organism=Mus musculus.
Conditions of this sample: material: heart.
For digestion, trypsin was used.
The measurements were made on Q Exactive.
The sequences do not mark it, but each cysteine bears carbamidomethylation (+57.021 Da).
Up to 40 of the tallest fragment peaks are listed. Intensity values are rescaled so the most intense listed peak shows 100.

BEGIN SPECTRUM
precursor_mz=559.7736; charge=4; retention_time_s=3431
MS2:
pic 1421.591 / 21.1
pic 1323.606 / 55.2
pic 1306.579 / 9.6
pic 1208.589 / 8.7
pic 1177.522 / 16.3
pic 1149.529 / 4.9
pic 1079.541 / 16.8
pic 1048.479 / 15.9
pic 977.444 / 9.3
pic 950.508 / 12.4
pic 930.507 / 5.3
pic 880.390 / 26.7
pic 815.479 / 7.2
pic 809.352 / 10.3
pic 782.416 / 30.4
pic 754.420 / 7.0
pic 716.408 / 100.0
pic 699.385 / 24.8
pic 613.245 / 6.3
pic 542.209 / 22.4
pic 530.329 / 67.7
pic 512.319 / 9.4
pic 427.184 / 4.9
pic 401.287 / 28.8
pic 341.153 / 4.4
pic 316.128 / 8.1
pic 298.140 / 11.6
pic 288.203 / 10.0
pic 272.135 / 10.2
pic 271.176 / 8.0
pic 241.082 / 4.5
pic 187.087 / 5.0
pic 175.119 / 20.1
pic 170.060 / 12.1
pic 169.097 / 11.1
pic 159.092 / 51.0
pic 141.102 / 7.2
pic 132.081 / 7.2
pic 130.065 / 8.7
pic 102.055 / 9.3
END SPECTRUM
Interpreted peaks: {"y1": 175.119, "y2": 288.203, "y3": 401.287, "y4": 530.329, "y5": 716.408, "y6": 815.479, "y7": 930.507, "b2": 272.135, "b6": 809.352, "b7": 880.390, "b8": 977.444, "b9": 1048.479, "b10": 1177.522, "b12": 1421.591, "y2-NH3": 271.176, "y4-H2O": 512.319, "y5-NH3": 699.385, "b3-H3PO4": 341.153, "b7-H3PO4": 782.416, "b9-H3PO4": 950.508, "b10-H3PO4": 1079.541, "b11-H3PO4": 1208.589, "b12-H3PO4": 1323.606, "a10": 1149.529, "AP-CO internal": 141.102, "AP internal": 169.097, "EAP internal": 298.140, "WE internal": 316.128, "PAEE internal": 427.184, "PAEED internal": 542.209, "E immonium": 102.055, "W immonium": 159.092}
Potential peptides:
  RDS[Phospho]KLEAPAEEDVWEILR - very likely
PTMs: phosphorylation on S3 | Protein match: Myosin-binding protein C, cardiac-type (Mybpc3, O70468) | Order not shown by the fragments: R1-D2, S3-E6